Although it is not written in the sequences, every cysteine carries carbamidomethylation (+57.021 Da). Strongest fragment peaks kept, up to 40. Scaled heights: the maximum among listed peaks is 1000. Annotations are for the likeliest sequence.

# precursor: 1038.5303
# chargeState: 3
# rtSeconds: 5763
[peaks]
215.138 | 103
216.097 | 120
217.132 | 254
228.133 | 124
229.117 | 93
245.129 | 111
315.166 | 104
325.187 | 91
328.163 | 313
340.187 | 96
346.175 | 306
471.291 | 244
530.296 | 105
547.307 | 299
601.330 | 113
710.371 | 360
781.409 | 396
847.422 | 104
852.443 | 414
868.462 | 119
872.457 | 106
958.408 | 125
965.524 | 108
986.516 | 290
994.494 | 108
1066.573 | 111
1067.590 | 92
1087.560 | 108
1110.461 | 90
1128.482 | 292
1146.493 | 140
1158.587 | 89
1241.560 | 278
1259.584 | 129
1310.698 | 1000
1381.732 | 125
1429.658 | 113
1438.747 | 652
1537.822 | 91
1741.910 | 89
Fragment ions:
215.138 int. TL
216.097 int. SQ
217.132 int. PF-28
228.133 int. VGA
245.129 int. PF
315.166 y3-18
325.187 int. VGAP
328.163 int. PFT-18
346.175 int. PFT
530.296 int. PFTLA
547.307 y5
601.330 int. PFTLAA
710.371 y6
781.409 y7
852.443 y8
958.408 b9
965.524 y9
1066.573 y10
1128.482 b11-18
1146.493 b11
1241.560 b12-18
1259.584 b12
1310.698 y12
1381.732 y13
1429.658 b14
1438.747 y14
1537.822 y15
1741.910 y17
Best candidate: LSQEAEDANTSLIGFVGAPFTLAAYTIEGK
Match probability: 99%
PTMs: none
Chemical formula: C140H217N33O47
Calculated monoisotopic mass: 3112.5605 Da
Precursor error: +2.8 ppm
Bonds covered: 15 of 29
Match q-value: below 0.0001
Protein: Uroporphyrinogen decarboxylase (PTTT1_LOCUS10089, A0A8J9SGW6)
Protein positions: 207-236
Organism: Phaeodactylum tricornutum
Measured neutral mass: 3112.569 Da
Order not fixed by the main ion series: L1-N9, T10-S11, P19-F20, T26-K30

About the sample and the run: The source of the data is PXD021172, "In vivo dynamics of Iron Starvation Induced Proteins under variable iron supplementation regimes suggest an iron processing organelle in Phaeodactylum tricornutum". Biological source: Phaeodactylum tricornutum. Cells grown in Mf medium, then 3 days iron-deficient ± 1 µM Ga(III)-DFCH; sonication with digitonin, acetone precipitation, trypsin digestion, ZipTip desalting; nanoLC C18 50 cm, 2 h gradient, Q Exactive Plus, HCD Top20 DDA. The enzyme used for digestion was trypsin. Instrument for these spectra: Q Exactive Plus.